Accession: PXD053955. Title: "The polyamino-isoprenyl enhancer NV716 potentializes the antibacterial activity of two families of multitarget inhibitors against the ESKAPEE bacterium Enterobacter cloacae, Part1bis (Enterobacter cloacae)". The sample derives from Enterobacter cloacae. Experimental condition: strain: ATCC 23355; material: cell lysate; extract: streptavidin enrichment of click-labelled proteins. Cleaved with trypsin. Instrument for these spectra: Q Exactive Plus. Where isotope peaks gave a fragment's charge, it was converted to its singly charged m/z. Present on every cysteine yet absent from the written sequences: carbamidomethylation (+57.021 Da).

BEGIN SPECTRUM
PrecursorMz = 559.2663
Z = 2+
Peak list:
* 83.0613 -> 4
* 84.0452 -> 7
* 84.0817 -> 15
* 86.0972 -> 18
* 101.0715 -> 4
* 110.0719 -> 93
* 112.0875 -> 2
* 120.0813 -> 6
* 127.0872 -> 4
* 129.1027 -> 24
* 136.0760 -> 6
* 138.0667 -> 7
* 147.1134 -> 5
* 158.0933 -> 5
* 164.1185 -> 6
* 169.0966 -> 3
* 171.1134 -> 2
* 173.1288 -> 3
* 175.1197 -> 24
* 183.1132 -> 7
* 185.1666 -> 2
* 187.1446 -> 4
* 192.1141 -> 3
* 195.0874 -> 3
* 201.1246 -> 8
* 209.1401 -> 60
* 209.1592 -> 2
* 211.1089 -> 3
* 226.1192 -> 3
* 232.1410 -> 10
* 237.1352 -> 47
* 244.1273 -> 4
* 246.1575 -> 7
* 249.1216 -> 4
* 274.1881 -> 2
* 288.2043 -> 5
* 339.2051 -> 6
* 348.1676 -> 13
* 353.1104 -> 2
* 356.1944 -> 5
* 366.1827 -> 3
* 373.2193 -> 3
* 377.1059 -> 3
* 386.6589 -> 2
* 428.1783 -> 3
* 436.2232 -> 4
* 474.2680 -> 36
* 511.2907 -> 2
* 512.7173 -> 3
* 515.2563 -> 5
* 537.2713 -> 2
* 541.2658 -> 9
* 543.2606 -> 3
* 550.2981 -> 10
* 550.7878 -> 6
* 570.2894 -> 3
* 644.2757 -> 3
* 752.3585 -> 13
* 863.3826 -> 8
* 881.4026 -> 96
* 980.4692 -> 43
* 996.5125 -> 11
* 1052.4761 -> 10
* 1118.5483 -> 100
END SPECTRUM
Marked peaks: y7 881.40; immonium H 110.07; a2 209.14; b2 237.14; y8 980.47; y4 474.27; y1 175.12; b3-H2O 348.17; y6 752.36; y7-H2O 863.38; immonium E-H2O 84.05; immonium Y 136.08; y1-NH3 158.09; y3-NH3 356.19; b5 644.28; y3 373.22; b3 366.18; immonium R-NH3 112.09
Candidate: HVEYDTPTR
Match confidence: 99%
Could also be: none in contention
Chemical formula: C48H72N14O17 | Precursor mass error: -1.7 ppm | Share of listed intensity explained: 57% | Cleavages seen: 6 of 8 | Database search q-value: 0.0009 | Neutral mass: 1116.518 Da | Termini: one end was not made by the enzyme